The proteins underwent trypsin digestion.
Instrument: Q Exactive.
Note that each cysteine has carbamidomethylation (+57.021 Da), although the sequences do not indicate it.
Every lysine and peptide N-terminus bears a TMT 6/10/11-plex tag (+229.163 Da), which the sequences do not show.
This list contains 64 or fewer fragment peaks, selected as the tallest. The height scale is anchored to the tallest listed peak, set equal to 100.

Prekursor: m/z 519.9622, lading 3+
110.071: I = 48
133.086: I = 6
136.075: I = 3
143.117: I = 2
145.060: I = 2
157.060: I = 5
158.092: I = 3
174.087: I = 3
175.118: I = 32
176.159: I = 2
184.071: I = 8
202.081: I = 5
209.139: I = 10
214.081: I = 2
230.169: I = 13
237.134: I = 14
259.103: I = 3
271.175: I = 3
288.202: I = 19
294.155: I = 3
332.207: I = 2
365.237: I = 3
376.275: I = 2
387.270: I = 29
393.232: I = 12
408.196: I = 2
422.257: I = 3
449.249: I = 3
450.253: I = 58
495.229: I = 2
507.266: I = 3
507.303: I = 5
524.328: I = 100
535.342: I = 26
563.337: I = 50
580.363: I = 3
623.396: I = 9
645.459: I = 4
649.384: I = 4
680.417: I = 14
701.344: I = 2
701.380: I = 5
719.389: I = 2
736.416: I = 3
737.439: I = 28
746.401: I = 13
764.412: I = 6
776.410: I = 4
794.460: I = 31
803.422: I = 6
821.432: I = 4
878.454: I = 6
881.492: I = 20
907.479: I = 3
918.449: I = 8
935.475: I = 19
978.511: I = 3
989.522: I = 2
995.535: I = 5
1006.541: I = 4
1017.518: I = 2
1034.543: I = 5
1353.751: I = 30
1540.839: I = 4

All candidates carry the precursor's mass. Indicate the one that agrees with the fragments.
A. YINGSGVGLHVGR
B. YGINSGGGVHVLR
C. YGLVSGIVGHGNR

B. Matched b and y fragment ions: 7 for A, 18 for B and 5 for C.

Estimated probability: 0.99
Fragment annotation:
- Imm-H, 110.071
- Imm-Y, 136.075
- internal SG, 145.060
- y1-NH3, 158.092
- internal NS-CO, 174.087
- y1, 175.118
- internal NS-H2O, 184.071
- internal NS, 202.081
- internal VH-CO, 209.139
- intact tag, 230.169
- internal VH, 237.134
- internal NSG, 259.103
- y2-NH3, 271.175
- y2, 288.202
- internal GVH, 294.155
- a1, 365.237
- y3, 387.270
- b1, 393.232
- a2, 422.257
- b2, 450.253
- y4-NH3, 507.303
- y4, 524.328
- a3, 535.342
- b3, 563.337
- y5, 623.396
- y6, 680.417
- a5, 736.416
- y7, 737.439
- b5-H2O, 746.401
- b5, 764.412
- y8, 794.460
- b6-H2O, 803.422
- b6, 821.432
- b7, 878.454
- y9, 881.492
- a8, 907.479
- b8-NH3, 918.449
- b8, 935.475
- y10-NH3, 978.511
- y10, 995.535
- a9, 1006.541
- b9-NH3, 1017.518
- b9, 1034.543